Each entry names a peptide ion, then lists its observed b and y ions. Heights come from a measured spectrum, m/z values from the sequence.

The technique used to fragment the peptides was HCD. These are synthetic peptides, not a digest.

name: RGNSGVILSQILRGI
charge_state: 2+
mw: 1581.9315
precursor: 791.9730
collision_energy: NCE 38
mz: [1426.8376, 1369.8162, 1255.7732, 1238.7216, 1168.7412, 1125.6375, 1012.5534, 899.5673, 884.4948, 797.4628, 786.4832, 726.4257, 697.9150, 684.3787, 571.3926, 571.2947, 563.3224, 506.7803, 458.3085, 442.7511, 415.2048, 399.2350, 345.2245, 342.6930, 189.1234, 132.1019]
rel_int: [28, 15, 44, 35, 44, 64, 79, 30, 39, 50, 31, 26, 90, 100, 18, 60, 15, 12, 25, 19, 27, 27, 26, 14, 19, 23]
assignment: ["y14", "y13", "y12", "b12", "y11", "b11", "b10", "y8", "b9", "b8", "y7", "b14++", "b13++", "b7", "y5", "b6", "b11++", "b10++", "y4", "b9++", "b4", "b8++", "y3", "b7++", "y2", "y1"]

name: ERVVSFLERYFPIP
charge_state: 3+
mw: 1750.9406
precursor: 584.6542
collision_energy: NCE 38
mz: [960.5149, 921.4828, 831.4723, 818.9459, 762.4039, 718.3882, 713.8775, 640.3433, 571.3198, 558.8116, 484.2878, 385.2194, 286.1510, 116.0706]
rel_int: [5, 2, 3, 10, 31, 9, 72, 43, 6, 44, 2, 2, 6, 100]
assignment: ["b8", "y7", "b7", "b13++", "b12++", "b6", "b11++", "b10++", "b5", "b9++", "b4", "b3", "b2", "y1"]

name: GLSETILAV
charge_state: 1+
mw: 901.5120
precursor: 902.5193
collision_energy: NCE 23
mz: [785.4404, 732.4138, 714.4033, 645.3818, 601.3192, 516.3392, 488.2351, 415.2915, 387.1874, 302.2074, 189.1234, 171.1128]
rel_int: [94, 2, 84, 2, 100, 5, 26, 7, 6, 3, 1, 1]
assignment: ["b8", "y7", "b7", "y6", "b6", "y5", "b5", "y4", "b4", "y3", "y2", "b2"]

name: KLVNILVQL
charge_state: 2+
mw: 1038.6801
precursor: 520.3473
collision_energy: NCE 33
mz: [908.5928, 780.5342, 681.4658, 568.3817, 472.3130, 455.2976, 390.7707, 359.2289, 341.2547, 284.6945, 260.1605, 132.1019]
rel_int: [12, 55, 92, 100, 1, 11, 2, 4, 7, 2, 25, 32]
assignment: ["b8", "b7", "b6", "b5", "y4", "b4", "b7++", "y3", "b3", "b5++", "y2", "y1"]

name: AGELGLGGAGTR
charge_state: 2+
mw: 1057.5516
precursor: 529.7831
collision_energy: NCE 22
mz: [987.5218, 930.5003, 884.4472, 801.4577, 783.3995, 726.3781, 688.3737, 655.3409, 631.3522, 598.3195, 541.2980, 518.2681, 494.2645, 465.7538, 461.2467, 428.2140, 404.2252, 401.2325, 371.1925, 344.6905, 333.1881, 316.1797, 276.1666, 258.1085, 175.1190, 129.0659]
rel_int: [1, 1, 1, 17, 1, 3, 79, 2, 24, 8, 36, 100, 6, 9, 22, 19, 5, 15, 32, 1, 9, 1, 2, 46, 2, 8]
assignment: ["y11", "y10", "b11", "y9", "b10", "b9", "y8", "b8", "y7", "b7", "b6", "y6", "y11++", "y10++", "y5", "b5", "y4", "y9++", "b4", "y8++", "y3", "y7++", "y2", "b3", "y1", "b2"]

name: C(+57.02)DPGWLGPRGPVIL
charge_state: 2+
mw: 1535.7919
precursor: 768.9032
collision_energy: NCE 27
mz: [1405.7045, 1376.7686, 1292.6205, 1261.7416, 1164.6888, 1107.6674, 1096.4993, 1039.4778, 921.5880, 808.5040, 786.3239, 751.4825, 729.3025, 703.3559, 688.8879, 654.4297, 646.8138, 631.3744, 616.2184, 597.2797, 554.3373, 548.7533, 498.3286, 441.3072, 430.1391, 373.1176, 276.0649, 245.1860, 132.1019]
rel_int: [1, 1, 8, 26, 7, 7, 2, 2, 46, 65, 8, 15, 30, 17, 2, 1, 20, 100, 23, 1, 1, 1, 1, 1, 9, 3, 27, 11, 2]
assignment: ["b13", "y13", "b12", "y12", "y11", "y10", "b10", "b9", "y9", "y8", "b7", "y7", "b6", "b13++", "y13++", "y6", "b12++", "y12++", "b5", "b11++", "y10++", "b10++", "y5", "y4", "b4", "b3", "b2", "y2", "y1"]

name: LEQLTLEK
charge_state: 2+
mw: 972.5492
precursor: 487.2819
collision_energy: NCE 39
mz: [860.4724, 731.4298, 603.3712, 490.2871, 389.2395, 371.1925, 276.1554, 243.1339, 147.1128]
rel_int: [11, 14, 12, 28, 14, 9, 12, 47, 100]
assignment: ["y7", "y6", "y5", "y4", "y3", "b3", "y2", "b2", "y1"]

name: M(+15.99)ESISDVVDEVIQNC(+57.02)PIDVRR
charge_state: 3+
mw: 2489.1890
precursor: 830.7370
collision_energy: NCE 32
mz: [1172.0841, 1107.5627, 1064.0468, 1029.5259, 1007.5048, 963.9887, 906.4753, 856.9410, 807.4069, 755.4523, 749.8934, 685.3721, 579.2958, 430.2885, 364.1173, 277.0853, 215.6479, 175.1190]
rel_int: [10, 78, 42, 4, 100, 30, 37, 38, 23, 5, 42, 11, 5, 26, 19, 35, 4, 27]
assignment: ["y20++", "y19++", "y18++", "y8", "y17++", "y16++", "y15++", "y14++", "y13++", "y6", "y12++", "y11++", "y9++", "y3", "b3", "b2", "y3++", "y1"]

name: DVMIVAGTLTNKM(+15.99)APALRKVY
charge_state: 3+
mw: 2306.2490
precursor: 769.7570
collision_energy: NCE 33
mz: [1306.7300, 1192.6871, 1064.5922, 1047.0841, 981.5639, 925.0219, 917.5567, 875.4876, 846.5196, 839.9691, 815.4206, 811.4584, 760.9345, 704.3925, 678.4297, 653.8687, 596.8472, 565.3456, 558.2956, 459.2272, 423.7634, 409.2445, 346.1431, 283.1765, 281.1496, 215.1026, 182.0812]
rel_int: [1, 2, 6, 6, 11, 34, 13, 34, 25, 22, 1, 5, 4, 7, 3, 3, 2, 5, 6, 30, 4, 3, 100, 1, 1, 95, 3]
assignment: ["y11", "y10", "y9", "y19++", "y18++", "y17++", "y8", "y16++", "y7", "y15++", "b16++", "y14++", "y13++", "y12++", "y5", "y11++", "y10++", "y4", "b5", "b4", "y7++", "y3", "b3", "y4++", "y2", "b2", "y1"]